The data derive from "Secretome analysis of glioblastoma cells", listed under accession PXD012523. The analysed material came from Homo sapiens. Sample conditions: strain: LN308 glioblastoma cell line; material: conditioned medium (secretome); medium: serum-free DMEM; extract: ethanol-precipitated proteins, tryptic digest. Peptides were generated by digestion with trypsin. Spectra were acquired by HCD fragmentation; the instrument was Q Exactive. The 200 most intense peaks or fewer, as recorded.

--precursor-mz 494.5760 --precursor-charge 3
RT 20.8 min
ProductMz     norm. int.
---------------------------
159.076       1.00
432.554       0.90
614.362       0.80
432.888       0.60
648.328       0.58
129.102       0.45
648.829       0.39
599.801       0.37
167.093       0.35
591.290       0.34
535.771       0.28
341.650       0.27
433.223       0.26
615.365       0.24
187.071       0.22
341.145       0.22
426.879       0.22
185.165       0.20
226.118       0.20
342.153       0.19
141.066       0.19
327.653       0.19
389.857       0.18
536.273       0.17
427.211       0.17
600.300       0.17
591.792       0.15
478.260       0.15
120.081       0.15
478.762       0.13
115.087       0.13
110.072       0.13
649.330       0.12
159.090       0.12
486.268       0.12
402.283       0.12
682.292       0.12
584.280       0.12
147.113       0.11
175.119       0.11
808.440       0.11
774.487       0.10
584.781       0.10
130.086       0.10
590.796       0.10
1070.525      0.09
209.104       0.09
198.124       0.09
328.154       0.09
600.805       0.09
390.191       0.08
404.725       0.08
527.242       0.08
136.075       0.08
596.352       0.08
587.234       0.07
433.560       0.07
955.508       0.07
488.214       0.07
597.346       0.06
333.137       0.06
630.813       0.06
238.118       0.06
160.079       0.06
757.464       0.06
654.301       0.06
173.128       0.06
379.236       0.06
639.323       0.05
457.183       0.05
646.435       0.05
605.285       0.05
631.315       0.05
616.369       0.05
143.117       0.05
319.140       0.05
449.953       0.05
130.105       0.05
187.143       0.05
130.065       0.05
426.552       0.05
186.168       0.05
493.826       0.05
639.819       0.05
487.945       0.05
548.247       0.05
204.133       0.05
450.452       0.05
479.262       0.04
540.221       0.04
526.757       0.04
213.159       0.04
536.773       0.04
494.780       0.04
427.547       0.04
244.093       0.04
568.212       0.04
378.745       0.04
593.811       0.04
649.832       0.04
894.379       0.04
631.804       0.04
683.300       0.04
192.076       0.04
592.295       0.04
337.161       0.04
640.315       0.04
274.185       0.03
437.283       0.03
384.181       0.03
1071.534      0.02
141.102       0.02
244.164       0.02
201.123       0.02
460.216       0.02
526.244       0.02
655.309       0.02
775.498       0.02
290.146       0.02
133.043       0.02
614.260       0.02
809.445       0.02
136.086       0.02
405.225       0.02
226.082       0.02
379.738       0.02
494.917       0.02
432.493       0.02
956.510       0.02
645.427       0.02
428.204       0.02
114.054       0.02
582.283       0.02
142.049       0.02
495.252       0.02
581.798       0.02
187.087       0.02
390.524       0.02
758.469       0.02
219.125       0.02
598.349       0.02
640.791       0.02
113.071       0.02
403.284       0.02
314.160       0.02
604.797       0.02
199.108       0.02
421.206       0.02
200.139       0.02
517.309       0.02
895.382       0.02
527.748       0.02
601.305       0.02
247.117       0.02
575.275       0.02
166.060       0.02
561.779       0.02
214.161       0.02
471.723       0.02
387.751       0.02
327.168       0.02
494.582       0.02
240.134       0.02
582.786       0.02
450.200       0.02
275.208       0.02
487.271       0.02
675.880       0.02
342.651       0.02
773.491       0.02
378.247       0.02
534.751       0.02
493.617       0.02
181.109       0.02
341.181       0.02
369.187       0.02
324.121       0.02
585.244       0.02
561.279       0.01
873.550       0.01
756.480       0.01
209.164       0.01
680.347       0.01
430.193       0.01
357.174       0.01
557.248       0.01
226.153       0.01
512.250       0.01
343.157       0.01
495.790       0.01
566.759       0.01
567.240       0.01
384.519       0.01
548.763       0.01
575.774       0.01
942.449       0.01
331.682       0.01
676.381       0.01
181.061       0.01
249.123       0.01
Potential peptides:
* DAPQDFH[+57.0215]PDRVK	90%
PTMs: carbamidomethylation on H7; Theoretical neutral mass: 1480.7059 Da; Precursor mass error: +0.2 ppm; Explained intensity: 60%; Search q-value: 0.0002; Neutral mass: 1480.706 Da
Fragment annotation: y(1) 147.113 | y(3) 402.283 | y(4) 517.309 | y(5) 614.362 | y(6) 808.440 | y(6)^2 404.725 | y(7) 955.508 | y(7)^2 478.260 | y(8)^2 535.771 | y(9)^2 599.801 | y(10)^2 648.328 | y(10)^3 432.554 | b(2) 187.071 | y(1)-H2O 129.102 | y(1)-NH3 130.086 | y(5)-H2O 596.352 | y(9)-H2O^2 590.796 | y(9)-NH3^2 591.290 | y(10)-H2O^2 639.323 | a(2) 159.076 | internal-PQ-CO 198.124 | internal-PQ 226.118 | internal-QD 244.093 | internal-PQD 341.145 | internal-PDR 369.187 | internal-DFH[+57.0215] 457.183 | internal-PQDF 488.214 | internal-QDFH[+57.0215] 585.244 | internal-PQDFH[+57.0215] 682.292 | H immonium 110.072 | F immonium 120.081 | y(1)-H2O iso1 130.105 | a(2) iso1 160.079 | y(3) iso1 403.284 | y(6)^2 iso1 405.225 | y(10)^3 iso1 432.888 | y(10)^3 iso2 433.223 | y(10)^3 iso3 433.560 | y(7)^2 iso1 478.762 | y(7)^2 iso2 479.262 | y(8)^2 iso1 536.273 | y(8)^2 iso2 536.773 | y(9)-NH3^2 iso1 591.792 | y(9)-NH3^2 iso2 592.295 | y(9)^2 iso1 600.300 | y(9)^2 iso2 600.805 | y(9)^2 iso3 601.305 | y(5) iso1 615.365 | y(5) iso2 616.369 | y(10)-H2O^2 iso1 639.819 | y(10)-H2O^2 iso2 640.315 | y(10)^2 iso1 648.829 | y(10)^2 iso2 649.330 | y(10)^2 iso3 649.832 | internal-PQDFH[+57.0215] iso1 683.300 | y(6) iso1 809.445 | y(7) iso1 956.510